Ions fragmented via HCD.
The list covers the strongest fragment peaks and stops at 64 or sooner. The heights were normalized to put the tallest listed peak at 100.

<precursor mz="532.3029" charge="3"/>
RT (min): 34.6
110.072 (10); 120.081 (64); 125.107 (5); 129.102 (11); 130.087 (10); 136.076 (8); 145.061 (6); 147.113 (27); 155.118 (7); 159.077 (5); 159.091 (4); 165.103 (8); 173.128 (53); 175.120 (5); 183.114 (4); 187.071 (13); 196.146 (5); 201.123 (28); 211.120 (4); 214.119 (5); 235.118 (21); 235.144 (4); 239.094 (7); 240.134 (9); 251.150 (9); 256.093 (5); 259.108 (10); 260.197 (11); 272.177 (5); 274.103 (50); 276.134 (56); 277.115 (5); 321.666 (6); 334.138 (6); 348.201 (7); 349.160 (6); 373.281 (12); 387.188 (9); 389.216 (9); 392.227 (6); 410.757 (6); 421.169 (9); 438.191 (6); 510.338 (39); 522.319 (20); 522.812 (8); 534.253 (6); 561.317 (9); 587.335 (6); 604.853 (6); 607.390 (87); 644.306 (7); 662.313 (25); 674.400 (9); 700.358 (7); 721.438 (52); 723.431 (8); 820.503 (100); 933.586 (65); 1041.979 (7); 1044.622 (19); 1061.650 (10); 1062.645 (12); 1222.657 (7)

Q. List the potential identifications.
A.
* LSGEFQIVNPHLLK (99%)

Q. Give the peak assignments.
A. H immonium (110.072) | F immonium (120.081) | y1-H2O (129.102) | y1-NH3 (130.087) | int SG (145.061) | y1 (147.113) | int GE-CO (159.077) | a2 (173.128) | b2-H2O (183.114) | int GE (187.071) | b2 (201.123) | int VN (214.119) | int PH (235.118) | b3-H2O (240.134) | int HL (251.150) | int SGE-H2O (256.093) | y2 (260.197) | int SGE (274.103) | int FQ (276.134) | int GEF (334.138) | int PHL (348.201) | int NPH (349.160) | y3 (373.281) | b4 (387.188) | int FQI (389.216) | y7++ (410.757) | int SGEF (421.169) | y4 (510.338) | y9-NH3++ (522.812) | b5 (534.253) | y10++ (604.853) | y5 (607.390) | b6-H2O (644.306) | b6 (662.313) | y6 (721.438) | y7 (820.503) | y8 (933.586) | y9-NH3 (1044.622) | y9 (1061.650) | y9 isotope (1062.645)

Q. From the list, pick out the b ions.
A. b2, b4, b5 and b6.

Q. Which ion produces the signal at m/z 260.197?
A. mz=260.197; ion=y2; description=the last 2 residues (LK), charge 1+